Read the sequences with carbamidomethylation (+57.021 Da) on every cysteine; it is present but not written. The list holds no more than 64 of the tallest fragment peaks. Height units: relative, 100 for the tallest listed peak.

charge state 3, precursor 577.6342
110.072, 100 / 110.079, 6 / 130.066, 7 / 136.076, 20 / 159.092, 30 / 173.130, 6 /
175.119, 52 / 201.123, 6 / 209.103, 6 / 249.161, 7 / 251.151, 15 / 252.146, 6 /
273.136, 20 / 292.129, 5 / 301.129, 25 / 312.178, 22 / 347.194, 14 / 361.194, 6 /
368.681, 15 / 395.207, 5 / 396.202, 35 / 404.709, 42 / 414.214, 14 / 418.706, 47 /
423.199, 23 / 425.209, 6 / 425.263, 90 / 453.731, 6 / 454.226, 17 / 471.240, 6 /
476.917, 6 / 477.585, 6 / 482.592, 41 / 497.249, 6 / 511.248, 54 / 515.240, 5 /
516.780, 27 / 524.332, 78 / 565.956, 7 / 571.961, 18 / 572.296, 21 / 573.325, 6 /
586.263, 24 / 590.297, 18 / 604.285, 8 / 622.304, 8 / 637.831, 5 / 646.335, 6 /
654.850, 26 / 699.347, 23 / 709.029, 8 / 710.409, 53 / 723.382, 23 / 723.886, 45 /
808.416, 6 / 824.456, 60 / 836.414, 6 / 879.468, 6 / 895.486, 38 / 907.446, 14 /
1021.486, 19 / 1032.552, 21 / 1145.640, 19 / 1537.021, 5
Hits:
* DGIHYLHANWVLHR, probability 0.99
Elemental formula: C80H115N25O19 | Calculated mass: 1729.8801 Da | Precursor mass error: +0.4 ppm | Intensity explained: 79% | Precursor neutral mass: 1729.881 Da
Peak labels:
Imm-H 110.072
y3 425.263
y4 524.332
y6 824.456
b9^2 511.248
y5 710.409
y1 175.119
b7^2 418.706
y11^3 482.592
y7 895.486
Imm-W 159.092
y8^2 516.780
y10^2 654.850
internal-HY 301.129
b5 586.263
y11^2 723.382
b6 699.347
b4 423.199
y2 312.178
prec-NH3^3 isotope 572.296
y8 1032.552
Imm-Y 136.076
internal-HY-CO 273.136
y9 1145.640
b9 1021.486
prec-NH3^3 571.961
b8^2 454.226
internal-IH 251.151
b8 907.446
internal-IHY 414.214
y5-NH3^2 347.194
b10^2 604.285
y10-NH3^2 646.335
internal-HA 209.103
y9^2 573.325
b7 836.414
a7 808.416
a4 395.207

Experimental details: Derived from Homo sapiens. Fragmentation was done with HCD.